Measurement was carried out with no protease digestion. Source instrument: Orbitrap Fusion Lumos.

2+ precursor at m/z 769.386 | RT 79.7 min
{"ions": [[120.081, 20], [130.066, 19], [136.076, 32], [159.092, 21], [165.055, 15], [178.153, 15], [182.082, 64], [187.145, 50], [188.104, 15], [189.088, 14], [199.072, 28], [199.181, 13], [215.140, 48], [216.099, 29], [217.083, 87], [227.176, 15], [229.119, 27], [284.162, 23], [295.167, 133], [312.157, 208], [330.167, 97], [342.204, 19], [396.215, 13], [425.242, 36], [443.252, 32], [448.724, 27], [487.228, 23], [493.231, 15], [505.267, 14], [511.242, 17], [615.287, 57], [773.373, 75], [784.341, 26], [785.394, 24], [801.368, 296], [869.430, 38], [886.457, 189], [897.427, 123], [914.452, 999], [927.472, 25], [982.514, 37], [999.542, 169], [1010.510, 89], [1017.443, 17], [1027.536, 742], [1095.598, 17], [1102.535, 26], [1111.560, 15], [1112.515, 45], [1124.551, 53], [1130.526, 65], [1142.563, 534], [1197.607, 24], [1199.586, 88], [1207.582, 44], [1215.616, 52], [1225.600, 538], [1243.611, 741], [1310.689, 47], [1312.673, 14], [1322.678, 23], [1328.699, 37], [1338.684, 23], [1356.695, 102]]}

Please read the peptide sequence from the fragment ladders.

Precursor m/z 769.386, charge 2+, neutral mass 1536.757 Da.

For the y series, read from the C-terminus and start from water plus a proton (19.018):
y1 182.082: +163.064 = Y
y2 295.167: +113.085 = L/I
y3 396.215: +101.048 = T
y4 511.242: +115.027 = D
y 1322.678: +811.436 = a stretch of undetermined residues
Interval from the last y ion to the full peptide (MH+): 215.09 = a gap that could be N + T, or Q + S

The b-ion series, read from the N-terminus, with a start of 1.007 (one proton):
b2 216.099: +215.092 = a gap that could be N + T, or Q + S
b4 487.228: +271.129 = a gap that could be D + R
b5 615.287: +128.059 = Q
b6 801.368: +186.081 = W
b7 914.452: +113.084 = L/I
b8 1027.536: +113.084 = L/I
b9 1142.563: +115.027 = D
b10 1243.611: +101.048 = T
b11 1356.695: +113.084 = L/I
Interval from the last b ion to the full peptide (MH+ less H2O): 163.06 = Y

So far the sequence reads (215.092 Da)(271.129 Da)QWLLDTLY, with masses in place of the unread parts. L is written for L/I.

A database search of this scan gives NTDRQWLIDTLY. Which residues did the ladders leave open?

NT accounts for the 215.092 gap (calc. 215.091).
DR accounts for the 271.129 gap (calc. 271.128).
The whole peptide comes to 1536.757 Da, against 1536.757 measured.

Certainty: confident
Peak annotations: b7 = 914.452, b8 = 1027.536, b10 = 1243.611, b10-H2O = 1225.600, b9 = 1142.563, b6 = 801.368, IDT-H2O internal = 312.157, a7 = 886.457, a8 = 999.542, y2 = 295.167, b7-NH3 = 897.427, b11 = 1356.695, IDT internal = 330.167, b8-NH3 = 1010.510, TD internal = 217.083, a6 = 773.373, y1 = 182.082, b5 = 615.287, b9-H2O = 1124.551, a10 = 1215.616, TL-CO internal = 187.145, TL internal = 215.140, a11 = 1328.699, imm Y = 136.076, LIDT internal = 443.252, b2 = 216.099, b2-NH3 = 199.072, b7-H2O++ = 448.724, ID internal = 229.119, b6-NH3 = 784.341, b4 = 487.228, b11-H2O = 1338.684, y10 = 1322.678, imm W = 159.092, LID internal = 342.204, y4 = 511.242, a2 = 188.104, y4-H2O = 493.231, LI internal = 227.176, TD-CO internal = 189.088, b8-H2O++ = 505.267, y3 = 396.215, LI-CO internal = 199.181